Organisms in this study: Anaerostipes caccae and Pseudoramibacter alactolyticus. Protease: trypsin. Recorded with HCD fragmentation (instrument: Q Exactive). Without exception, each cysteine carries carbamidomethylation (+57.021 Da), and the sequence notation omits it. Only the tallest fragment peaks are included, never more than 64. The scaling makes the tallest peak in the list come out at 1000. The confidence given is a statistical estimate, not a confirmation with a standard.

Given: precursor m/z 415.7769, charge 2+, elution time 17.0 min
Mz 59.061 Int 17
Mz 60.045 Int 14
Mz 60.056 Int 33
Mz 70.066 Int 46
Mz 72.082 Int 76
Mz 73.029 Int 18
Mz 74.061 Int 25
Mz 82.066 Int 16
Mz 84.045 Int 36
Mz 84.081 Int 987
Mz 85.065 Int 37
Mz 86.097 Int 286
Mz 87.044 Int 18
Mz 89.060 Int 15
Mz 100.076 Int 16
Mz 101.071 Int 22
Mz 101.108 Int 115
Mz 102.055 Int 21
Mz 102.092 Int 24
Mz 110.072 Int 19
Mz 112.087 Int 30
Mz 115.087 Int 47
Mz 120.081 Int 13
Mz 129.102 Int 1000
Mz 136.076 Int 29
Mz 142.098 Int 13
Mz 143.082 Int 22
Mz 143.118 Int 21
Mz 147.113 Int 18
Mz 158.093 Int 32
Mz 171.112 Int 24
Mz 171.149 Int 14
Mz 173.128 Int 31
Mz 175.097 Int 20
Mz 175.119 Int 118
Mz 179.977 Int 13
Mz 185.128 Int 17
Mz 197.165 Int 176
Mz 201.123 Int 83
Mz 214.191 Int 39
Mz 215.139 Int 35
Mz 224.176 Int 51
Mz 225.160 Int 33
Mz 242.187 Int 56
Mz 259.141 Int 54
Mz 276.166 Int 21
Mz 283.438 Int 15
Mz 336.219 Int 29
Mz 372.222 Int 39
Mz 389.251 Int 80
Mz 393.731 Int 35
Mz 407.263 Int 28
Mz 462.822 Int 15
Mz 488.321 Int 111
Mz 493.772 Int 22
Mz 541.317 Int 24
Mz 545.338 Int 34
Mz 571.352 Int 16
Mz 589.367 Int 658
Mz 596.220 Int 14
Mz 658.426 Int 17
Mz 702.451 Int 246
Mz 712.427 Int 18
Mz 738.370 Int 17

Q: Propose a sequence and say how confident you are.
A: KITVLTR 99%

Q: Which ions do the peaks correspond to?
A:
72.08 → immonium V
74.06 → immonium T
84.08 → immonium K-NH3
86.10 → immonium L/I
101.11 → a1
112.09 → immonium R-NH3
158.09 → y1-NH3
175.12 → y1
214.19 → a2
224.18 → b2-H2O
225.16 → b2-NH3
242.19 → b2
259.14 → y2-NH3
276.17 → y2
372.22 → y3-NH3
389.25 → y3
407.26 → precursor-NH3++
488.32 → y4
571.35 → y5-H2O
589.37 → y5
702.45 → y6